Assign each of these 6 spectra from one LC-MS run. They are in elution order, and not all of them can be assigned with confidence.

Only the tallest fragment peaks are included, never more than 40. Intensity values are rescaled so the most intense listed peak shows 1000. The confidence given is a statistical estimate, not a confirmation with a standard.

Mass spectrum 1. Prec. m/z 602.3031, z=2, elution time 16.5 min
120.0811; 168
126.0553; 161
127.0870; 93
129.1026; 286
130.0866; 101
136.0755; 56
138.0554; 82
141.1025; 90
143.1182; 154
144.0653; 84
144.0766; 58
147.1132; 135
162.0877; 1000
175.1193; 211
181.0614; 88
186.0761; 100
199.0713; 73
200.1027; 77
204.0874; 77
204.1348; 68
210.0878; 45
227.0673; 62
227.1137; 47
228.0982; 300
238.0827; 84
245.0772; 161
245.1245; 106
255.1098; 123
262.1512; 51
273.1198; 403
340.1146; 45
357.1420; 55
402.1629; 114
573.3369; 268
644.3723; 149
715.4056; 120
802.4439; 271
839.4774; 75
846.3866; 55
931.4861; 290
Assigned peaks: 175.1193: y1 +R; 262.1512: y2 +S; 573.3369: y5 +PTL; 644.3723: y6 +A; 715.4056: y7 +A; 802.4439: y8 +S; 931.4861: y9 +E; 273.1198: b2 +[Carbamidomethyl]-SQ; 402.1629: b3 +E; 255.1098: b2-H2O; 245.1245: a2
Rank 1: [Carbamidomethyl]-SQESAAPTLSR
Match confidence: likely
Neutral mass: 1202.592 Da

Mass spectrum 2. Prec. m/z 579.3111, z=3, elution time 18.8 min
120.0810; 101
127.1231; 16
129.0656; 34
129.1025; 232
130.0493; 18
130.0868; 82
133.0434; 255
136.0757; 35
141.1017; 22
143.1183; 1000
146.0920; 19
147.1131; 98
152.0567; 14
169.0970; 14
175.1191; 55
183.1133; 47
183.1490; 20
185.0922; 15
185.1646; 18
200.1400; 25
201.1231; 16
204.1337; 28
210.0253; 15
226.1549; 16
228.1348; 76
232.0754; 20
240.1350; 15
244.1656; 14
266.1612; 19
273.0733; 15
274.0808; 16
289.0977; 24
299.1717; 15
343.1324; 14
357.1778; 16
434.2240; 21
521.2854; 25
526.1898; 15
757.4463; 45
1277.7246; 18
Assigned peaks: 147.1131: y1 +K; 434.2240: y4 +GTE; 757.4463: y7 +PLL; 1277.7246: y12; 228.1348: b2 +[Carbamidomethyl]-IG; 299.1717: b3 +A; 129.1025: y1-H2O; 130.0868: y1-NH3; 143.1183: a1; 200.1400: a2; 129.0656: GA internal; 185.0922: PS internal; 226.1549: KP internal; 232.0754: AC[Carbamidomethyl] internal; 266.1612: HK internal; 289.0977: GAC[Carbamidomethyl] internal; 521.2854: PSAHK internal; 133.0434: imm. C(cam)
Rank 1: [Carbamidomethyl]-IGAC[Carbamidomethyl]PSAHKPLLGTEK
Match confidence: toss-up
Neutral mass: 1734.911 Da

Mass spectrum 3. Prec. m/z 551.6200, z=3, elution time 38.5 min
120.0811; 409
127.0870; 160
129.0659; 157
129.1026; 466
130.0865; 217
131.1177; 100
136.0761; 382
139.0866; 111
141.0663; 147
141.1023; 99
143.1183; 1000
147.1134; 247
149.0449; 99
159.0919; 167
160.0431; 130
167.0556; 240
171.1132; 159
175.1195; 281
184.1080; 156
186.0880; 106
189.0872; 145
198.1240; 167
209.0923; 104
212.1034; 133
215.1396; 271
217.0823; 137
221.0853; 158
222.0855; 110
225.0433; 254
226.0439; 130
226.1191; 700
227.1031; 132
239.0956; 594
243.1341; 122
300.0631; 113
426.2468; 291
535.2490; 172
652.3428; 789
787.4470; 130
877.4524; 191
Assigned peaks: 175.1195: y1 +R; 426.2468: y4 +GPP; 652.3428: y6 +PE; 877.4524: y8 +PQ; 212.1034: b2 +[Carbamidomethyl]-GP; 535.2490: b5 +PPE; 184.1080: a2
Rank 1: [Carbamidomethyl]-GPPPELQPQPEGPPR
Match confidence: long shot
Neutral mass: 1651.838 Da

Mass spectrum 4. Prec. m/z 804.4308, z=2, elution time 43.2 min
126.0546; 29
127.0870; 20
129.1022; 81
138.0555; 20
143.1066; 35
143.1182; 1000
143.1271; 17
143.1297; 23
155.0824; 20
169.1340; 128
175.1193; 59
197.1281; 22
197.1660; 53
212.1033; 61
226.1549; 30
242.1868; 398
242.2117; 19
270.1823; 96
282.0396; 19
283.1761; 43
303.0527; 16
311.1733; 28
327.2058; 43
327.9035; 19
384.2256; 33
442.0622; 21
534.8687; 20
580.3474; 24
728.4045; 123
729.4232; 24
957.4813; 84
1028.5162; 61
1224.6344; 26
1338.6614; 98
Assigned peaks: 175.1193: y1 +R; 728.4045: y6; 957.4813: y9 +GGD; 1028.5162: y10 +A; 1224.6344: y12 +PV; 270.1823: b2 +[Carbamidomethyl]-LV; 327.2058: b3 +G; 384.2256: b4 +G; 580.3474: b6 +PV; 143.1182: a1; 242.1868: a2; 127.0870: GP-CO internal; 155.0824: GP internal; 169.1340: PV-CO internal; 197.1281: PV internal; 212.1033: PN internal; 311.1733: VGGP internal
Rank 1: [Carbamidomethyl]-LVGGPVAGGDPNQTIR
Match confidence: toss-up
Neutral mass: 1606.847 Da

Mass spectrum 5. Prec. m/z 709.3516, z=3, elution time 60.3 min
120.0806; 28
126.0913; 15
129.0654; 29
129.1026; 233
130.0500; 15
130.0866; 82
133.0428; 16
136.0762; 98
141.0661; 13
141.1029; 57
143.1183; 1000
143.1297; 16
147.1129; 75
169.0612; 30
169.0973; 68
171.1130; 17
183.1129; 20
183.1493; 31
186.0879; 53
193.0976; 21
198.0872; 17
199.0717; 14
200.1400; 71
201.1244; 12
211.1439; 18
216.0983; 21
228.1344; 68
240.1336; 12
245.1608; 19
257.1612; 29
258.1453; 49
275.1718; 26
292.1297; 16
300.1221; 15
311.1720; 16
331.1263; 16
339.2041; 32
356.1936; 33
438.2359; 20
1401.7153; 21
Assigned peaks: 147.1129: y1 +K; 275.1718: y2 +Q; 438.2359: y3 +Y; 171.1130: b1 +[Carbamidomethyl]-L; 228.1344: b2 +G; 356.1936: b3 +Q; 129.1026: y1-H2O; 130.0866: y1-NH3; 257.1612: y2-H2O; 258.1453: y2-NH3; 143.1183: a1; 200.1400: a2; 141.1029: PA-CO internal; 169.0973: PA internal; 183.1493: PL-CO internal; 186.0879: GQ internal; 198.0872: QS-H2O internal; 211.1439: PL internal; 216.0983: QS internal; 292.1297: YQ internal; 300.1221: SDP internal; 331.1263: QSD internal; 339.2041: PLQ internal; 136.0762: imm. Y
Rank 1: [Carbamidomethyl]-LGQSDPAPLQHQMDIYQK
Match confidence: toss-up
Neutral mass: 2125.033 Da

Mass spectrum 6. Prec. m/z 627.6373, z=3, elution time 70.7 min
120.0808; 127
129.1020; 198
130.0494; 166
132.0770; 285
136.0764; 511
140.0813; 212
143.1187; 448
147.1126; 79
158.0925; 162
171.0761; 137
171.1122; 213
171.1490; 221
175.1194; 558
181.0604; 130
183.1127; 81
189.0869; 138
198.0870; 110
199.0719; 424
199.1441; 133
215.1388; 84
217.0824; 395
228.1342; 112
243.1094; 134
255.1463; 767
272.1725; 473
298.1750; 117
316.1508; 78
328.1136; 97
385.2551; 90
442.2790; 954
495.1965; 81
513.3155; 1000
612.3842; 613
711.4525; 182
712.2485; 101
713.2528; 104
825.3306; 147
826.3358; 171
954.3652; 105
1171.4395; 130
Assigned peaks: 175.1194: y1 +R; 272.1725: y2 +P; 385.2551: y3 +I; 442.2790: y4 +G; 513.3155: y5 +A; 612.3842: y6 +V; 711.4525: y7 +V; 243.1094: b2 +[Carbamidomethyl]-GQ; 495.1965: b4 +DH; 328.1136: b5++ +C[Carbamidomethyl]; 712.2485: b6 +G; 825.3306: b7 +I; 158.0925: y1-NH3; 255.1463: y2-NH3; 143.1187: GI-CO internal; 171.1122: GI internal; 171.1490: VV-CO internal; 189.0869: ES-CO internal; 199.0719: ES-H2O internal; 199.1441: VV internal; 217.0824: ES internal; 228.1342: VAG internal; 316.1508: SEV internal
Rank 1: [Carbamidomethyl]-GQDHC[Carbamidomethyl]GIESEVVAGIPR
Match confidence: likely
Neutral mass: 1879.890 Da

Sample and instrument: The origin of the sample is Homo sapiens. The enzyme used for digestion was trypsin. Instrument: Q Exactive (fragmentation by HCD).